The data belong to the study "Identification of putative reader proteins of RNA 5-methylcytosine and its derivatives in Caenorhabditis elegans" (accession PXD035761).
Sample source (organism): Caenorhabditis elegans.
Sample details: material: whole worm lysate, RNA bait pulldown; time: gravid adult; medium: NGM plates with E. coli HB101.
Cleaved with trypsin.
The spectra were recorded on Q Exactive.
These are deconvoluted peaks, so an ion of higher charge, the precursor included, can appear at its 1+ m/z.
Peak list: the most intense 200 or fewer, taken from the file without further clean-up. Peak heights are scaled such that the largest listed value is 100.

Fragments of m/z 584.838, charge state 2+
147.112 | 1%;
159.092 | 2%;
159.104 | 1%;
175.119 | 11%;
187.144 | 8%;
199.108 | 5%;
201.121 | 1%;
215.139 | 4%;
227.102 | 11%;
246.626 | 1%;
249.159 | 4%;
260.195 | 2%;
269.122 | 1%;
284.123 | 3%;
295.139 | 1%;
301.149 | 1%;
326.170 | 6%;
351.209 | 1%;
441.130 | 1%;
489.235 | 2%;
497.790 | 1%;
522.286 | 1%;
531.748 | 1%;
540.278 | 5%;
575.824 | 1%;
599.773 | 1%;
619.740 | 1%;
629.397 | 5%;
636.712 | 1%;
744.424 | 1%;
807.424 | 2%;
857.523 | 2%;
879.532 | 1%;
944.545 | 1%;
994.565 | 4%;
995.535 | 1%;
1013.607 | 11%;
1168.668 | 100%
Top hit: [Delta:H(2)C(2)]-ERIDLLLDR (confidence 75%)
Explained peaks: 175.119 y(1); 295.139 b(2)-NH3; 540.278 b(4); 629.397 y(5); 744.424 y(6); 879.532 b(7); 994.565 b(8); 1013.607 y(8); 1168.668 precursor